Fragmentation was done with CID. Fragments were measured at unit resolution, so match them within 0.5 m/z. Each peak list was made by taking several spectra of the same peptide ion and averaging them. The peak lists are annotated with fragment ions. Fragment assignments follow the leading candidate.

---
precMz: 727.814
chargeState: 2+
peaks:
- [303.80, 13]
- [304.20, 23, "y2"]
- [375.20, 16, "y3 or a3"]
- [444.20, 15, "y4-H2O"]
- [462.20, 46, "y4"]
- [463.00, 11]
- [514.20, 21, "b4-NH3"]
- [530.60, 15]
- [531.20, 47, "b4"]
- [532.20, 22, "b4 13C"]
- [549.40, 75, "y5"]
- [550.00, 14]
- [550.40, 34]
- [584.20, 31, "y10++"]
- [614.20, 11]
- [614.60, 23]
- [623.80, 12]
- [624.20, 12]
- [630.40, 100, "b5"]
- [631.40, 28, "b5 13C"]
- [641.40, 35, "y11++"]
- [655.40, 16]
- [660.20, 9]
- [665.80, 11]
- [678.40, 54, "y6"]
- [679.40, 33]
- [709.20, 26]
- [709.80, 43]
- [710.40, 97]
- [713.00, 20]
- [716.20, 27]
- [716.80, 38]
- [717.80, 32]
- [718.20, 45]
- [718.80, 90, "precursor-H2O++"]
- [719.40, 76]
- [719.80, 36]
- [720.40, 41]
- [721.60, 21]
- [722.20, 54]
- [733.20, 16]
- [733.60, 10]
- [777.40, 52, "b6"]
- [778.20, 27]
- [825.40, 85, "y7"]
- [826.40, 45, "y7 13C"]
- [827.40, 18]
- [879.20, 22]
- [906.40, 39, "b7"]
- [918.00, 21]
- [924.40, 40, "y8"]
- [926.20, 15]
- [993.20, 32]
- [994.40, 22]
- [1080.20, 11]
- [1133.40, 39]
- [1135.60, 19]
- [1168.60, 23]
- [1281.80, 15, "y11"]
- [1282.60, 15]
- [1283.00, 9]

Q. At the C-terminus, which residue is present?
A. R (arginine).

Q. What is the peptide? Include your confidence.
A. [+42.0106]-MDNQVFESSAER - 99%